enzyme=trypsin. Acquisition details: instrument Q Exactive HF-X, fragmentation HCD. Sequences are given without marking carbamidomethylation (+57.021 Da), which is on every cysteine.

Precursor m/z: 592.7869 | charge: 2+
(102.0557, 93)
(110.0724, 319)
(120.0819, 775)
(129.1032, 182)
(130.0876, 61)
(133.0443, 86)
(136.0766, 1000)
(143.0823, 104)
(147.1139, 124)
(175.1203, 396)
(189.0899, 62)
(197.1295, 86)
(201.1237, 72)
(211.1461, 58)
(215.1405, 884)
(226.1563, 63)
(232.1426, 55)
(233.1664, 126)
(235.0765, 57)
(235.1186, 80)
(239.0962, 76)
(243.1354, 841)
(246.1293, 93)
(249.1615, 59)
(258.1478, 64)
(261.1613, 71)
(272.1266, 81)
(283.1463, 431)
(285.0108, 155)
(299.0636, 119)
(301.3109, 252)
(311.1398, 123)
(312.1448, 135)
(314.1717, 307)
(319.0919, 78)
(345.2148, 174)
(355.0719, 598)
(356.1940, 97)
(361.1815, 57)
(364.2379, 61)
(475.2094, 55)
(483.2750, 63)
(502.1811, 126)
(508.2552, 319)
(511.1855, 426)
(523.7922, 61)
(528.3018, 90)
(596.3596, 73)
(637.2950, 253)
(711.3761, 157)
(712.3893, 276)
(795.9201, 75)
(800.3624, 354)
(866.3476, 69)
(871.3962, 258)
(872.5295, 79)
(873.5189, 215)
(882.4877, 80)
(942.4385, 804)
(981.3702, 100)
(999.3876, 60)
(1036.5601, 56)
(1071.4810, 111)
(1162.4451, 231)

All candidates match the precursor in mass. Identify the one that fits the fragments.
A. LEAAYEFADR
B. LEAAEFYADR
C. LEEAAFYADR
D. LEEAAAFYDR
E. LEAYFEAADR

LEAAYEFADR, listed as A. The b and y ion matches total 10 for A, 8 for B, 5 for C, 4 for D and 7 for E.

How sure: 0.99
Annotation:
y1 175.12
y3 361.18
y4 508.26
y5 637.30
y6 800.36
y7 871.40
y8 942.44
y9 1071.48
b2 243.14
b3 314.17
a2 215.14
internal AA 143.08
internal EAA 272.13
imm. E 102.06
imm. F 120.08
imm. Y 136.08